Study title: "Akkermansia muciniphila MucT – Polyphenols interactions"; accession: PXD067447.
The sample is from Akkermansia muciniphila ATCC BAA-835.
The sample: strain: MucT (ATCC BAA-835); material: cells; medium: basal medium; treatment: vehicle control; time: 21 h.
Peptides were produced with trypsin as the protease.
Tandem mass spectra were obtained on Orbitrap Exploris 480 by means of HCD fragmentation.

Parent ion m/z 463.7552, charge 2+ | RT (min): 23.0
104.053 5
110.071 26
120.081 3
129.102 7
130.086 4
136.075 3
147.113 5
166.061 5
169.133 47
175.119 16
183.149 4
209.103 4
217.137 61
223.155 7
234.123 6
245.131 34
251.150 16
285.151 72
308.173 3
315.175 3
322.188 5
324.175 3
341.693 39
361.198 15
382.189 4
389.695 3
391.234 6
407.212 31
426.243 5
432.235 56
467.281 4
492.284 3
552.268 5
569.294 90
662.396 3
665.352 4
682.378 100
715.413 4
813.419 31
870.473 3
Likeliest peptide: LMLHAWR (prob. 99%)
PTMs: none
Matched intensity: 83%
Backbone bonds with an ion: 6 of 6
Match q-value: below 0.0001
From protein: Pseudouridine synthase (Amuc_0008, B2UL66)
Residues: 267-273
Organism: Akkermansia muciniphila
Neutral mass: 925.496 Da
Residues the ladder does not order: none
Peak labels:
m/z 682.38: y(5)
m/z 569.29: y(4)
m/z 285.15: y(4) 2+
m/z 217.14: a(2)
m/z 432.24: y(3)
m/z 341.69: y(5) 2+
m/z 245.13: b(2)
m/z 407.21: y(6) 2+
m/z 813.42: y(6)
m/z 110.07: imm H
m/z 251.15: int. LH
m/z 175.12: y(1)
m/z 361.20: y(2)
m/z 223.16: int. LH-CO
m/z 552.27: y(4)-NH3
m/z 104.05: imm M
m/z 322.19: int. LHA
m/z 209.10: int. HA
m/z 665.35: y(5)-NH3
m/z 382.19: int. MLH